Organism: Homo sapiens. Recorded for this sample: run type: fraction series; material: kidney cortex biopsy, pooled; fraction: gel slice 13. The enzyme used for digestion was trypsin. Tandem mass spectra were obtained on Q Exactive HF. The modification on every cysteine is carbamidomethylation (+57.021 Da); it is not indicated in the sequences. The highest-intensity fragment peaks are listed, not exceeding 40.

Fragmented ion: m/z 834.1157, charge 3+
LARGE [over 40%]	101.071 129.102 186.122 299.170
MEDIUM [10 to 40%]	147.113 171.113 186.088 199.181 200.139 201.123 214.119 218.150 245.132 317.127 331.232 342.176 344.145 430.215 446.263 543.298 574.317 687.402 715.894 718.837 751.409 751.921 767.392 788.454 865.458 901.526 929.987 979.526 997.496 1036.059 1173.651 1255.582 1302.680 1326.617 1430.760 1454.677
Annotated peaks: 147.113 [y1] | 218.150 [y2] | 331.232 [y3] | 446.263 [y4] | 574.317 [y5] | 687.402 [y6] | 788.454 [y7] | 901.526 [y8] | 1173.651 [y11] | 1302.680 [y12] | 1430.760 [y13] | 715.894 [y13^2] | 751.409 [y14^2] | 865.458 [y16^2] | 929.987 [y17^2] | 979.526 [y18^2] | 1036.059 [y19^2] | 171.113 [b2] | 299.170 [b3] | 430.215 [b4] | 543.298 [b5] | 129.102 [y1-H2O] | 200.139 [y2-H2O] | 201.123 [y2-NH3] | 186.088 [int. GQ] | 245.132 [int. ML] | 317.127 [int. GQM] | 344.145 [int. VED] | 101.071 [immonium Q]
Suggested sequence: LGQMLVEDIAKEGSQLTLQDLAK
Confidence in the match: very strong, 99%
Calculated mass: 2499.3254 Da
Mass error: -0.1 ppm
Explained intensity: 80%
Bond coverage: 18 of 22
Protein match: Glutathione hydrolase 5 proenzyme (GGT5, P36269)
Protein positions: 240-262
Organism: Homo sapiens
Residues the ladder does not order: L1-G2, D8-I9, G13-Q15